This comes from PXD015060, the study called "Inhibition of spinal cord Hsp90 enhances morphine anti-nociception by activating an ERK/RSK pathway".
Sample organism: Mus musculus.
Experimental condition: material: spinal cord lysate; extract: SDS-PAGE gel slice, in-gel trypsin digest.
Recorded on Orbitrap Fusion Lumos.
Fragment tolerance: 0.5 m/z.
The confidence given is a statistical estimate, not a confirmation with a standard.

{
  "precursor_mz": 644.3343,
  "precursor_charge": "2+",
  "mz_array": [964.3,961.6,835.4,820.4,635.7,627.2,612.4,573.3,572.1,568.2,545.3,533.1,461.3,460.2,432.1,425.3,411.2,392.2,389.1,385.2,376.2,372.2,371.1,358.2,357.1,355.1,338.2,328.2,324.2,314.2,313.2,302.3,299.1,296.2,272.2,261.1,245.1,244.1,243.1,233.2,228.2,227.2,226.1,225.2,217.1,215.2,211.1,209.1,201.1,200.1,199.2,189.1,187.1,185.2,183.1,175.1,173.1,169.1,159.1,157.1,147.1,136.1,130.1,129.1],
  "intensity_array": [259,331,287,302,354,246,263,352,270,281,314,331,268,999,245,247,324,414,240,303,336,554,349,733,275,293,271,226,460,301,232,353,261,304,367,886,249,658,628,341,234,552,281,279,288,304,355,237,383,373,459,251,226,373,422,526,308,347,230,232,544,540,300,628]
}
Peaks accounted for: 147.1 = y1, 261.1 = y2, 389.1 = y3, 460.2 = y4, 573.3 = y5, 835.4 = y7, 211.1 = b2, 324.2 = b3, 568.2 = b5, 129.1 = y1-H2O, 243.1 = y2-H2O, 183.1 = a2, 296.2 = a3, 635.7 = prec-H2O²⁺, 461.3 = y4 iso1
Interpretation: [Ammonia-loss]-QVIEDFIAQNK (confident)
PTMs: ammonia loss on the N-terminus | Chemical formula: C58H90N14O19 | Monoisotopic mass: 1286.6507 Da | Error: +2.6 ppm | Matched intensity: 30% | Bond coverage: 9 of 10 | Order not fixed by the main ion series: Q1-V2